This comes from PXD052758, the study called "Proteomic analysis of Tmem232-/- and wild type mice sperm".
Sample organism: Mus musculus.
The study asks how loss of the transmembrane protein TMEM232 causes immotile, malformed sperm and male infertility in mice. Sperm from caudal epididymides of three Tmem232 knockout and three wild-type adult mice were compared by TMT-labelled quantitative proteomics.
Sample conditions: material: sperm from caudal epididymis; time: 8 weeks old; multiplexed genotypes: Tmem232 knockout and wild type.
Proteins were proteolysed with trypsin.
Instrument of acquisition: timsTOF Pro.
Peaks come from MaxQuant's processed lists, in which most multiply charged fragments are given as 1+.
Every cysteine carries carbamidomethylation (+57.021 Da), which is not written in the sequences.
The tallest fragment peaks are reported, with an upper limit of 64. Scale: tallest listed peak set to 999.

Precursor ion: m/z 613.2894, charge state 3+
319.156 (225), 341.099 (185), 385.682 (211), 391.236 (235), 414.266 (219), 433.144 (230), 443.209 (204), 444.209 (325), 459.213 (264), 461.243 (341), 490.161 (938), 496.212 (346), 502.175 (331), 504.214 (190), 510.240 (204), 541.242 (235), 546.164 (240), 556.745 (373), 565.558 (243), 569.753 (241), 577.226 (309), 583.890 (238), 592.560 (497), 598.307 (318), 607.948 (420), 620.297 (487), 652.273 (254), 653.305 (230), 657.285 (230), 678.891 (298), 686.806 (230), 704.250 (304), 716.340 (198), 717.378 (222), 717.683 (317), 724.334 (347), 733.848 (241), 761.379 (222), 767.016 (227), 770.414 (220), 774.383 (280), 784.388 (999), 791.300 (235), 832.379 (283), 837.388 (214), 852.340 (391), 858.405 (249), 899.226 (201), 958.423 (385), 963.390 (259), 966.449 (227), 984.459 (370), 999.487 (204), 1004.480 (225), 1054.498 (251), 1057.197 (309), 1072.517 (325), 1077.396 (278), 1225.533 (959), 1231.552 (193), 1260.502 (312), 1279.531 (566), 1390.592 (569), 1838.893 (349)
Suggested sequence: KFDQTFSAEWHQWK (55%)
Assigned peaks: {"y(3)": 461.24, "y(4)": 598.31, "y(5)": 784.39, "y(7)": 984.46, "y(11)++": 724.33, "b(5)": 620.30, "b(9)": 1054.50, "y(7)-H2O": 966.45, "b(7)-NH3": 837.39}